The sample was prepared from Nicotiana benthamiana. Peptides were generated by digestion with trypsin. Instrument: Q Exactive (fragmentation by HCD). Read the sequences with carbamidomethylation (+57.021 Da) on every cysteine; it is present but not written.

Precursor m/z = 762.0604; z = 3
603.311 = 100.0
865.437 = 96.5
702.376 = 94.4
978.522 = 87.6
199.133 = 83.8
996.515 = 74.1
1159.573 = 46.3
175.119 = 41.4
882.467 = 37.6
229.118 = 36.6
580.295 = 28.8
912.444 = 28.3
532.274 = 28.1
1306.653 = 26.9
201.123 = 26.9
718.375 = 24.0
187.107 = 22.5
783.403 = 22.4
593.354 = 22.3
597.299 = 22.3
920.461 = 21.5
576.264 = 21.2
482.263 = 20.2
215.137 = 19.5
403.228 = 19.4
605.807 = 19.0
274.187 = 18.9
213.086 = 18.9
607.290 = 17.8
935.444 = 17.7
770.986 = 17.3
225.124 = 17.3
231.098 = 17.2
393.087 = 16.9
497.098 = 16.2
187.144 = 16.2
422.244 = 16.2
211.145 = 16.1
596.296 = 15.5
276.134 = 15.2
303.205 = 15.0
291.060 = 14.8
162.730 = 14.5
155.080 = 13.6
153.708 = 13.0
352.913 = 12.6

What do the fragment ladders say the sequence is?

A neutral mass of 2283.159 Da follows from the precursor at m/z 762.0604 with charge 3+.

The y-ion series, read from the C-terminus, with a start of 19.018 (water plus a proton):
y1 175.119: +156.101 = R
y2 274.187: +99.068 = V
y3 403.228: +129.041 = E
y4 532.274: +129.046 = E
y5 603.311: +71.037 = A
y6 702.376: +99.065 = V
y7 865.437: +163.061 = Y
y8 978.522: +113.085 = L/I
End of the y ladder to MH+: 1305.64 = unidentified residues

In the b series, reading runs from the N-terminus and begins at a proton (1.007):
b? 783.403: +782.396 = unidentified residues
b? 882.467: +99.064 = V
b? 996.515: +114.048 = N
b? 1159.573: +163.058 = Y
b? 1306.653: +147.080 = F

Reading, N- to C-terminus: [782.396]VNYFLYVAEEVR (unresolved stretches are given as masses). L stands for leucine or isoleucine, which have the same mass.

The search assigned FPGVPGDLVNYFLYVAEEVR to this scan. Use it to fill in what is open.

FPGVPGDL accounts for the 782.396 gap (calc. 782.396).
Whole peptide: calculated 2283.158 Da, measured 2283.159.

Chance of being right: 99%
Fragment ions: 175.119 y1, 274.187 y2, 403.228 y3, 532.274 y4, 603.311 y5, 702.376 y6, 865.437 y7, 978.522 y8, 783.403 b8, 882.467 b9, 996.515 b10, 1159.573 b11, 1306.653 b12, 155.080 int. PG, 201.123 int. DL-CO, 229.118 int. DL, 482.263 int. PGDLV